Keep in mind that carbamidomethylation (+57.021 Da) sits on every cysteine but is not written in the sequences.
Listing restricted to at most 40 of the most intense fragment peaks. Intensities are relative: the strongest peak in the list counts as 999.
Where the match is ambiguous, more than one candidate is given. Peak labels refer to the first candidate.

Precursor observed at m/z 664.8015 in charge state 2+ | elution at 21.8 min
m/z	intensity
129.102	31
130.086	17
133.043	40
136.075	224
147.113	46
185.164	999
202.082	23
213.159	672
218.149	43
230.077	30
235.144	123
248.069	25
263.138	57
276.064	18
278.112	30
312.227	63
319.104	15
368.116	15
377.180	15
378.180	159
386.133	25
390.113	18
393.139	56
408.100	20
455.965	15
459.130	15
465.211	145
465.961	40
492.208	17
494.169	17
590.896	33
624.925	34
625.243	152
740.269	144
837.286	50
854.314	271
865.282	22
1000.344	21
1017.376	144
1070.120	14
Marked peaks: y(1)+ +K = 147.113 | y(2)+ +A = 218.149 | y(3)+ +C = 378.180 | y(4)+ +S = 465.211 | y(5)+ +C = 625.243 | y(6)+ +D = 740.269 | y(7)+ +N = 854.314 | y(8)+ +Y = 1017.376 | b(2)+ +VI = 213.159 | b(3)+ +V = 312.227 | y(1)-H2O+ = 129.102 | y(1)-NH3+ = 130.086 | y(7)-NH3+ = 837.286 | y(8)-NH3+ = 1000.344 | a(2)+ = 185.164 | internal ND-CO = 202.082 | internal ND = 230.077 | internal VY-CO = 235.144 | internal CS = 248.069 | internal VY = 263.138 | internal DC = 276.064 | internal YN = 278.112 | internal SCA = 319.104 | internal VYN = 377.180 | internal YND = 393.139 | internal CSC = 408.100 | internal VYND = 492.208 | Imm-C(cam) = 133.043 | Imm-Y = 136.075
Best candidate: VIVYNDCSCAK (confidence 0.99)
Modified residues: only the fixed ones
Formula: C55H89N15O19S2
Theoretical neutral mass: 1327.5901 Da
Precursor mass error: -1.2 ppm
Backbone bonds with an ion: 9 of 10
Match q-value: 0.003
Protein's organism: Homo sapiens
Order taken from the database: V1-I2

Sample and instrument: The sample originates from Homo sapiens. Digestion of the proteins employed trypsin. The fragmentation method was HCD, and the measurements were made on LTQ Orbitrap Velos.